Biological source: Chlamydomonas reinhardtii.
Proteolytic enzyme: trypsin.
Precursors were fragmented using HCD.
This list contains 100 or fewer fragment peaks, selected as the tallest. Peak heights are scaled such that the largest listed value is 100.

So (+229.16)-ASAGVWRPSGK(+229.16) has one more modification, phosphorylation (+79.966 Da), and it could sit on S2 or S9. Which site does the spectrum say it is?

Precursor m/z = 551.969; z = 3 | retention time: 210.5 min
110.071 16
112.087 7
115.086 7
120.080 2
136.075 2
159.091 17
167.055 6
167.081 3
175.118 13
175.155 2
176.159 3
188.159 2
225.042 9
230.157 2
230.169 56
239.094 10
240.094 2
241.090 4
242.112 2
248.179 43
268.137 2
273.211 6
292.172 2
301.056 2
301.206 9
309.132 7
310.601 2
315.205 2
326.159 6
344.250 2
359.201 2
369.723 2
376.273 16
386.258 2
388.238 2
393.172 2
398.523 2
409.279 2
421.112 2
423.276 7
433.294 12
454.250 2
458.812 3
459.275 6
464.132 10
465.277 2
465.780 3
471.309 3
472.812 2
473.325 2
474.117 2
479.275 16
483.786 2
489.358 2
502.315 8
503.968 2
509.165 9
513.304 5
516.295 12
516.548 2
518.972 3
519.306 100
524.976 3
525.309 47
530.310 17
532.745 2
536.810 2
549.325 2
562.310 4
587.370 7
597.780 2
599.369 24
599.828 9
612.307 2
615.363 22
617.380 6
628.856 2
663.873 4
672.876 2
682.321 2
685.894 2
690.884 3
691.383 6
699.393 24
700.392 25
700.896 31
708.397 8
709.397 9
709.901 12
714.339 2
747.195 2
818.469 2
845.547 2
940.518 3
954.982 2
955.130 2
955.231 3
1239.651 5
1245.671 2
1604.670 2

The signal assigned to b7^2+ at 479.275, b4 at 516.295 and b5 at 615.363 is compatible with S9 and not with S2. Site: S9. Peptide: (+229.16)-ASAGVWRPS(+79.97)GK(+229.16).

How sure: near certain
Annotated peaks:
376.27: y1
433.29: y2
301.21: b1
388.24: b2
459.28: b3
516.30: b4
615.36: b5
479.28: b7^2+
502.32: y3-98
599.37: y4-98
549.33: y8-98^2+
940.52: b7-17
562.31: b9-98^2+
273.21: a1
587.37: a5
519.31: precursor-98^3+
112.09: imm R-17
159.09: imm W
230.17: tag ion